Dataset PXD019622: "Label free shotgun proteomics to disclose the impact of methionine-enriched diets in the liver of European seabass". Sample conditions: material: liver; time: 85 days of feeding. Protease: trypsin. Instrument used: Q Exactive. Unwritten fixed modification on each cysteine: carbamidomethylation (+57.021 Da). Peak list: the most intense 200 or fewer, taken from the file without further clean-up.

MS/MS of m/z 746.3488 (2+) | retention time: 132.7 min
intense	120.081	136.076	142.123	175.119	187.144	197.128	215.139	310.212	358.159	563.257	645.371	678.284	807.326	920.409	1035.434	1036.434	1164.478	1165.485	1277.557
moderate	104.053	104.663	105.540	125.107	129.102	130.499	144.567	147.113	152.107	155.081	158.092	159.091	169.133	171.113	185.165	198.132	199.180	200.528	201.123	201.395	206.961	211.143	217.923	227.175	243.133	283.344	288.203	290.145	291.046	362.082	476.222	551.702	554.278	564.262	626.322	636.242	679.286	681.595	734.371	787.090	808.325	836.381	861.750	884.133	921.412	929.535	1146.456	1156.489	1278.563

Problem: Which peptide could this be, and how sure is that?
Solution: LTLEDLEDSWDR
How sure: 0.99

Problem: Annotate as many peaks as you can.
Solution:
mz,ion
158.09,y1-NH3
159.09,imm(W)
175.12,y1
187.14,a2
197.13,b2-H2O
198.13,b2-H2O isotope
215.14,b2
243.13,internal-LE
290.15,y2
310.21,b3-H2O
358.16,internal-LED
476.22,y3
554.28,b5-H2O
563.26,y4
564.26,y4 isotope
678.28,y5
679.29,y5 isotope
807.33,y6
808.33,y6 isotope
920.41,y7
921.41,y7 isotope
1035.43,y8
1036.43,y8 isotope
1164.48,y9
1165.49,y9 isotope
1277.56,y10
1278.56,y10 isotope